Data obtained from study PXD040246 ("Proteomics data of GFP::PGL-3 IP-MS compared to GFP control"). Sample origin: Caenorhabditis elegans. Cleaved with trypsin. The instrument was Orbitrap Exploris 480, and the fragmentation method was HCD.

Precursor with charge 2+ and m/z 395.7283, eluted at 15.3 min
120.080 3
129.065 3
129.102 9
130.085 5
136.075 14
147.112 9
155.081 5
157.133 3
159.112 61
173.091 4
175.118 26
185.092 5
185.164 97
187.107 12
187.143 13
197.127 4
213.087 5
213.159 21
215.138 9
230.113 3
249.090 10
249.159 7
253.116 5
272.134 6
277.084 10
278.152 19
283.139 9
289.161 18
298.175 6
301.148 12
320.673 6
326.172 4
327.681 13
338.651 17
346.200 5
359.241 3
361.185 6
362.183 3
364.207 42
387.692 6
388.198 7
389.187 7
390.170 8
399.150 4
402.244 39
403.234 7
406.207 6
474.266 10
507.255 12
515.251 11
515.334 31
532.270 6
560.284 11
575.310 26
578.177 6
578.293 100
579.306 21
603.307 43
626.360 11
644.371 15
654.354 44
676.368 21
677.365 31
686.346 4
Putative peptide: LVATQMK - firm, 99%
Mods: none; Chemical formula: C34H63N9O10S; Precursor error: +0.2 ppm; Share of listed intensity explained: 36%; Bonds covered: 6 of 6; Protein: Glycolipid transfer protein domain-containing protein (tag-296, A0A3P6NP42); Position in protein: 13-19; Observed mass: 789.442 Da; Residues whose order the peaks leave open: none
Ions assigned: 129.102 is y1-H2O | 130.085 is y1-NH3 | 147.112 is y1 | 185.164 is a2 | 213.159 is b2 | 278.152 is y2 | 283.139 is internal-ATQ-H2O | 301.148 is internal-ATQ | 388.198 is y3-H2O | 389.187 is y3-NH3 | 406.207 is y3 | 507.255 is y4 | 560.284 is y5-H2O | 578.293 is y5 | 677.365 is y6